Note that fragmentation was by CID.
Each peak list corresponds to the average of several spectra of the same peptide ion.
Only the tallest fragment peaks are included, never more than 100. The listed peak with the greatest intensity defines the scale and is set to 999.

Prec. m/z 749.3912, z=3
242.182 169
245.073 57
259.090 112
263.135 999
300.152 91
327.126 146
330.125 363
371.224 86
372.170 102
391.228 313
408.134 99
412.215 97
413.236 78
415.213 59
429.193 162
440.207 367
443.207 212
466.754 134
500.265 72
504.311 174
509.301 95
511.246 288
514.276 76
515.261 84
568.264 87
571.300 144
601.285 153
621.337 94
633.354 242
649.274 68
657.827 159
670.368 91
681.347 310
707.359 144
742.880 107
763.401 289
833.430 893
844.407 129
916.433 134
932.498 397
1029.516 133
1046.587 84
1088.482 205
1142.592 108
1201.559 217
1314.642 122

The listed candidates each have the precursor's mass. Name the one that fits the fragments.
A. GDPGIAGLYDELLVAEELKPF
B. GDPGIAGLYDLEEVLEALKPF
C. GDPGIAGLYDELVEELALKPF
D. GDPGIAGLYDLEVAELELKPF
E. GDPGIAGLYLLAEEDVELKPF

GDPGIAGLYDELLVAEELKPF, option A. For the b and y ions, the match counts are 16 for A, 10 for B, 11 for C, 11 for D and 10 for E.

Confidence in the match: very high, 99%
Assigned peaks: y2 263.135; y3 391.228; y4 504.311; y5 633.354; y7 833.430; y8 932.498; y8++ 466.754; b4 327.126; b5 440.207; b6 511.246; b7 568.264; b8 681.347; b9 844.407; b11 1088.482; b12 1201.559; b13 1314.642; a5 412.215; int. LK 242.182; int. DE 245.073; int. EE 259.090; int. VAE 300.152; int. AEE 330.125; int. ELK 371.224; int. EEL 372.170; int. YDE 408.134; int. LVAE 413.236; int. VAEE 429.193; int. AEEL 443.207; int. EELK 500.265; int. PGIAGL 509.301